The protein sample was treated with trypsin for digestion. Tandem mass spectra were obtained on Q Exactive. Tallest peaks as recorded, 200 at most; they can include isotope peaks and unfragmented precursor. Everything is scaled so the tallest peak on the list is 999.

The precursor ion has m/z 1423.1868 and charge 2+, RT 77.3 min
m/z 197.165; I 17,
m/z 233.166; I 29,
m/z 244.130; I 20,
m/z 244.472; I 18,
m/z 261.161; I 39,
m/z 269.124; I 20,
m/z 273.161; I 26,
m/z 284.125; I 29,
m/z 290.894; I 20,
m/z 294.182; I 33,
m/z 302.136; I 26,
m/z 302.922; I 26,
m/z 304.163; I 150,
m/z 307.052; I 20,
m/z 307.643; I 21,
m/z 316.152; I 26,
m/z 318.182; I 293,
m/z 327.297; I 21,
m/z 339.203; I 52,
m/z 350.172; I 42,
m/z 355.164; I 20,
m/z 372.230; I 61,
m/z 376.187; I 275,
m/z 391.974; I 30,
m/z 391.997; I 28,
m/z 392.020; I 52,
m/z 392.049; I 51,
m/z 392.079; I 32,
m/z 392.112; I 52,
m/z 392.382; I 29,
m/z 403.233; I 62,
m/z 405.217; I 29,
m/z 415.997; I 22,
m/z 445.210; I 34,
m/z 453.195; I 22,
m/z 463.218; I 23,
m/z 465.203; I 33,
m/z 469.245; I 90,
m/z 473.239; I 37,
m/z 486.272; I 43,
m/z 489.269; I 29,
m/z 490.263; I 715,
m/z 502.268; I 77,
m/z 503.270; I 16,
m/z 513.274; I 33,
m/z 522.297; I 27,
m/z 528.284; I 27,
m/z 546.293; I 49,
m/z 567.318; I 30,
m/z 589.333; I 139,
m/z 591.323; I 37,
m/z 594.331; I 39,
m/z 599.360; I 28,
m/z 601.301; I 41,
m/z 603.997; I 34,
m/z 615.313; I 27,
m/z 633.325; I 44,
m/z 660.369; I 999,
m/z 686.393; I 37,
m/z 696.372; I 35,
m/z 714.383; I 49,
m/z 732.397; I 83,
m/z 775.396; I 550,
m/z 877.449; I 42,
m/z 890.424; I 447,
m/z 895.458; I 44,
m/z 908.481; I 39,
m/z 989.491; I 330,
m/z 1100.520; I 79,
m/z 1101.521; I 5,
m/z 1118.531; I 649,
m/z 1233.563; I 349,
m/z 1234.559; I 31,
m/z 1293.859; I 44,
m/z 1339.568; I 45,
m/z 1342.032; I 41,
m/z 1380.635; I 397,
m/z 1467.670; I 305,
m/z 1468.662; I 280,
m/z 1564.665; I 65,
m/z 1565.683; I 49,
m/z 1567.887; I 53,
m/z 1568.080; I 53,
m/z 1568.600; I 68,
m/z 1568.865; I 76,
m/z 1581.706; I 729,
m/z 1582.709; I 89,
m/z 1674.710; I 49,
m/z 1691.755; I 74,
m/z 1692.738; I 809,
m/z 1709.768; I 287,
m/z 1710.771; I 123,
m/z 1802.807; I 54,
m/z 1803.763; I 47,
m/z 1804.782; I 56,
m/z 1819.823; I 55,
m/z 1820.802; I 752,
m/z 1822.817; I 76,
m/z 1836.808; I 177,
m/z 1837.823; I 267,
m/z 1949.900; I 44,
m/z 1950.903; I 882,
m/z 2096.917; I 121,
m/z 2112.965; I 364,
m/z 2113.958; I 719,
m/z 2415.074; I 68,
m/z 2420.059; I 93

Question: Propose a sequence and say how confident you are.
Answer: GLFLDSVYLQQNSFDEVDDAVSVER
Certainty: 99%

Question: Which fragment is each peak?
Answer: y2 at 304.163, y3 at 403.233, y4 at 490.263, y5 at 589.333, y6 at 660.369, y7 at 775.396, y8 at 890.424, y9 at 989.491, y10 at 1118.531, y11 at 1233.563, y12 at 1380.635, y13 at 1467.670, y14 at 1581.706, y15 at 1709.768, y16 at 1837.823, y17 at 1950.903, y18 at 2113.958, b3 at 318.182, b5 at 546.293, b6 at 633.325, b7 at 732.397, b8 at 895.458, y4-NH3 at 473.239, y10-H2O at 1100.520, y14-NH3 at 1564.665, y15-H2O at 1691.755, y15-NH3 at 1692.738, y16-H2O at 1819.823, y16-NH3 at 1820.802, b5-H2O at 528.284, b6-H2O at 615.313, b7-H2O at 714.383, b8-H2O at 877.449, int LF-CO at 233.166, int LF at 261.161, int DSV-H2O at 284.125, int DSV at 302.136, int LDS at 316.152, int SVY at 350.172, int FLD at 376.187, int YLQ at 405.217, int FLDS at 463.218, int LFLD at 489.269, y10-H2O 13C at 1101.521, y11 13C at 1234.559, y13 13C at 1468.662, y14 13C at 1582.709, y15 13C at 1710.771